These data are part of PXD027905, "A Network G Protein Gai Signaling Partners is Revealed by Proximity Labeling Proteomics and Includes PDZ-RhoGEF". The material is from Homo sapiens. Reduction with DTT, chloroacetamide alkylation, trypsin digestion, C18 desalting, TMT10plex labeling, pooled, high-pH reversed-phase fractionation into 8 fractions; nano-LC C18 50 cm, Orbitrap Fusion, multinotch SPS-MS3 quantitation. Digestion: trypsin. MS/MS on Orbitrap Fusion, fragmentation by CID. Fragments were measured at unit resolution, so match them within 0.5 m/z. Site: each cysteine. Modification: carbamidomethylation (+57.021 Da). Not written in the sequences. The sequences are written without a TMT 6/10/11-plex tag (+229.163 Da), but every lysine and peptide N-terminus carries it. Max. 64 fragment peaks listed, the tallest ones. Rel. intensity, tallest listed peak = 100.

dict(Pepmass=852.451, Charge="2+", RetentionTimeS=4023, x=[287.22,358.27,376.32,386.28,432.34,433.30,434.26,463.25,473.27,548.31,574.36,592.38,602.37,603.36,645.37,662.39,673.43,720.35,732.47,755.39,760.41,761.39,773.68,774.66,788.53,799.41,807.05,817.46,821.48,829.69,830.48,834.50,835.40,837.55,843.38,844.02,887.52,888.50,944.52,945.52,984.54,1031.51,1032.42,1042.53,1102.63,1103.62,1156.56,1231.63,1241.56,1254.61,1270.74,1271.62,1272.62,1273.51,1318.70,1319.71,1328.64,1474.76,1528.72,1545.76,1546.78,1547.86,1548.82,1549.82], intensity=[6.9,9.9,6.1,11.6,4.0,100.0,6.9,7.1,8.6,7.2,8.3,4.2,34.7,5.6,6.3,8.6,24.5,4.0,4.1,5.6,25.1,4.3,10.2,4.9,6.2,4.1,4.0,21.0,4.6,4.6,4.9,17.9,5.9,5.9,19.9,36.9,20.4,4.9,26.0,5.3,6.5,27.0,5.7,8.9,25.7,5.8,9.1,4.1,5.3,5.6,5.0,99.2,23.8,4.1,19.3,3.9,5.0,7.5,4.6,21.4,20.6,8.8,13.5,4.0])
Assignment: GVSEASGPQNDGK, confident
Formula: C65[13C]8H120N18[15N]2O26 | Theoretical neutral mass: 1702.8892 Da | Intensity explained: 72% | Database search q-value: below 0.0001 | Precursor neutral mass: 1702.887 Da | Residues whose order the peaks leave open: P8-Q9
Labelled peaks: 287.22 b1, 358.27 a2 or y1-H2O, 376.32 y1, 386.28 b2, 433.30 y2, 434.26 y2 M+1, 473.27 b3, 548.31 y3, 574.36 a4, 602.37 b4, 603.36 b4 M+1, 662.39 y4, 673.43 b5, 732.47 a6, 760.41 b6, 761.39 b6 M+1, 799.41 b7-H2O, 817.46 b7, 843.38 p-H2O(2+), 887.52 y6, 888.50 y6 M+1, 944.52 y7, 945.52 y7 M+1, 1031.51 y8, 1032.42 y8 M+1, 1042.53 b9, 1102.63 y9, 1103.62 y9 M+1, 1156.56 b10, 1231.63 y10, 1254.61 b11-NH3, 1271.62 b11, 1272.62 b11 M+1, 1318.70 y11, 1319.71 y11 M+1, 1328.64 b12